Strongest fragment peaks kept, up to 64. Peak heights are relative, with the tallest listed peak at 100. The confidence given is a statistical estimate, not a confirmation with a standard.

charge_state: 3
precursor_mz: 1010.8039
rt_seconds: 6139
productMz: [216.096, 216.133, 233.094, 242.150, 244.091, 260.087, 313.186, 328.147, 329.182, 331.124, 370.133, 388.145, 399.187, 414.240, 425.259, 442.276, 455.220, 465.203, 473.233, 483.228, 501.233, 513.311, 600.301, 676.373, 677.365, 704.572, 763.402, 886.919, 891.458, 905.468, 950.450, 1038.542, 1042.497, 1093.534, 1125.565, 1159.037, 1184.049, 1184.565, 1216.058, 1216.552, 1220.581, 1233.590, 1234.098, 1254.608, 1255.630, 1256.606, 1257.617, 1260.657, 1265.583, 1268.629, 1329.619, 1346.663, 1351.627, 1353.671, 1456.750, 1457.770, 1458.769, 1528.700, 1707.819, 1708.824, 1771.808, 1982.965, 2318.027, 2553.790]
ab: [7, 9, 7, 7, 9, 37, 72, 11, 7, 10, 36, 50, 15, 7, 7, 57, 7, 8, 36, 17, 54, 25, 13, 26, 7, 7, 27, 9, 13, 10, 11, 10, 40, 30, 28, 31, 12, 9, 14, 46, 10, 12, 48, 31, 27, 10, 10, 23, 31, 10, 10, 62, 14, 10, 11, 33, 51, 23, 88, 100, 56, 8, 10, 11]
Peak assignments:
442.276 y4
513.311 y5 +A
676.373 y6 +Y
905.468 y8 +QT
1268.629 y11 +ESF
1771.808 y15
950.450 y16^2 +K
1042.497 y18^2 +PS
1216.058 y21^2 +DMT
1265.583 y22^2 +V
260.087 b3 +SGD
331.124 b4 +A
388.145 b5 +G
501.233 b6 +I
600.301 b7 +V
1707.819 y15-CH4SO
1184.049 y21-CH4SO^2
1233.590 y22-CH4SO^2
1256.606 y22-H2O^2
370.133 b5-H2O
483.228 b6-H2O
473.233 a6
242.150 int(AGI)
244.091 int(GDA)
313.186 int(PSK)
1708.824 y15-CH4SO M+1
Sequence: SGDAGIVDMTPSKPM[Oxidation]C[Carbamidomethyl]VESFQTYAPLGR (confidence 0.90)
Molecular formula: C129H204N34O44S3; Intensity explained: 55%; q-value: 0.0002; Order taken from the database: S1-D3, D8-T10, P11-S12, P14-V17, E18-F20, Q21-T22, P25-R28

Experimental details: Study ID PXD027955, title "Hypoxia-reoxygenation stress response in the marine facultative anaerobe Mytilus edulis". Biological source: Mytilus edulis. Conditions of this sample: material: digestive gland mitochondria; extract: phosphoprotein enrichment; treatment: hypoxia-reoxygenation (10 min anoxia, 15 min reoxygenation). Cleavage enzyme: trypsin. The instrument used was Q Exactive.